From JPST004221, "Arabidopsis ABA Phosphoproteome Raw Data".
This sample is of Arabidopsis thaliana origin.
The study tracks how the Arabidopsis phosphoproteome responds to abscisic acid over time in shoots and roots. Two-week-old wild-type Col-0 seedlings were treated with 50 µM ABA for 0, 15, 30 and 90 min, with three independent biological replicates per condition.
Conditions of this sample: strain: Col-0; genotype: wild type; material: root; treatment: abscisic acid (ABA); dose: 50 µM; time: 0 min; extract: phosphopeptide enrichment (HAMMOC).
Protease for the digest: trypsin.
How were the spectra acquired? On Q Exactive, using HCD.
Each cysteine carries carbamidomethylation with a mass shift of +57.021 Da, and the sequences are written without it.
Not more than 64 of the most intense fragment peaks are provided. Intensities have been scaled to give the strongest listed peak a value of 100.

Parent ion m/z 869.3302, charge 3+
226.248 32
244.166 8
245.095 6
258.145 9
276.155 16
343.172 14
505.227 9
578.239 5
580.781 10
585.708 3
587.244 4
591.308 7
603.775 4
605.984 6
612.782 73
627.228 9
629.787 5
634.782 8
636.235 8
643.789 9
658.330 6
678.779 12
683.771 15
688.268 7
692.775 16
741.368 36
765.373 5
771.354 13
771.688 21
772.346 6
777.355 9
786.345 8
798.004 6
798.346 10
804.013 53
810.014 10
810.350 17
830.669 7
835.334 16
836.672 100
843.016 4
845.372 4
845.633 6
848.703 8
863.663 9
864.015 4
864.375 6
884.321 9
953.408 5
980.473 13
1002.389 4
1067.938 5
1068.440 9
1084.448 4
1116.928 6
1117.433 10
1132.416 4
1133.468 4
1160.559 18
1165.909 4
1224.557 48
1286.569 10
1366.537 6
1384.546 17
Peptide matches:
1. GERPAFT(ph)PQS(ph)GNFRS(ph)GGDGGDEK (probable, 90%)
Formula: C98H151N32O46P3
Monoisotopic mass: 2604.9673 Da
Precursor mass error: +0.6 ppm
Explained intensity: 33%
Bonds covered: 6 of 22
Precursor neutral mass: 2604.969 Da
Marked peaks:
276.155 → y2
505.227 → y5
688.268 → y13^2
884.321 → y16^2
1132.416 → y20^2
343.172 → b3
658.330 → b6
1165.909 → b21^2
258.145 → y2-18
835.334 → y16-98^2
741.368 → b7-98
1133.468 → b10-98
636.235 → b11-17^2
1002.389 → b18-98^2
1116.928 → b21-98^2
836.672 → prec-98^3
863.663 → prec-17^3
1117.433 → b21-98^2 iso1